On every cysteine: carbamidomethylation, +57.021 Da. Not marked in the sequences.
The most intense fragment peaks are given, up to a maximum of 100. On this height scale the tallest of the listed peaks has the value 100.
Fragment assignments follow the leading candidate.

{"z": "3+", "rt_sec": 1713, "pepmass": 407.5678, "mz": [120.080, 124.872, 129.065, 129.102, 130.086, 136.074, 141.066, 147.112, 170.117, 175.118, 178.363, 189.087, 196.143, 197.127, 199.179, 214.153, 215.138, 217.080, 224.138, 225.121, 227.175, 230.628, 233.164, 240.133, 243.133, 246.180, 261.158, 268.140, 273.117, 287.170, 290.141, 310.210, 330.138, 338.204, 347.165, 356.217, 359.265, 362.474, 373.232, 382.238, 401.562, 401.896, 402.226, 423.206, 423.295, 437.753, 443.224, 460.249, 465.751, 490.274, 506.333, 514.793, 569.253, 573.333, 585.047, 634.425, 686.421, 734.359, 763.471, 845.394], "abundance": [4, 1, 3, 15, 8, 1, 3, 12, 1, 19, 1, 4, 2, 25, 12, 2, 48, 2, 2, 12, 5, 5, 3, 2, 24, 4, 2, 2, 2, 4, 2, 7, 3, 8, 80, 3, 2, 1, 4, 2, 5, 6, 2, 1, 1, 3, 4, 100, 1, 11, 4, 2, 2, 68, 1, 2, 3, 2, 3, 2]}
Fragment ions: 147.112 y1+ | 246.180 y2+ | 359.265 y3+ | 506.333 y4+ | 634.425 y5+ | 763.471 y6+ | 382.238 y6++ | 490.274 y8++ | 129.102 y1-H2O+ | 130.086 y1-NH3+ | 373.232 y6-H2O++ | 437.753 y7-H2O++ | 224.138 b2-H2O+ | 225.121 b2-NH3+ | 569.253 b5-H2O+ | 845.394 b7-NH3+ | 423.206 b7-NH3++ | 214.153 a2+ | 401.562 prec-H2O+++ | 401.896 prec-NH3+++ | 120.080 immonium F
Candidates: {"QLSEEKFIVK": 0.99}
Formula: C56H93N13O17
Calculated monoisotopic mass: 1219.6812 Da
Mass error: +0.3 ppm
Explained intensity: 19%
Bonds covered: 7 of 9
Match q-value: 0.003
Source protein: Probable 26S proteasome regulatory subunit 10B (rpt-4, O17071)
Organism: Caenorhabditis elegans
Residues the ladder does not order: Q1-L2, S3-E4

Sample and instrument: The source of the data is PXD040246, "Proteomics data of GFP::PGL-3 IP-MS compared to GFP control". The analysed material came from Caenorhabditis elegans. Immunoprecipitation-mass spectrometry was used to identify protein components of PGL granules in heat-stressed Caenorhabditis elegans embryos. GFP::PGL-3 was pulled down with GFP-Trap beads from extracts of embryos grown at 26 °C and compared with a GFP-only control pull-down. The protease here was trypsin. These are HCD spectra acquired on Orbitrap Exploris 480.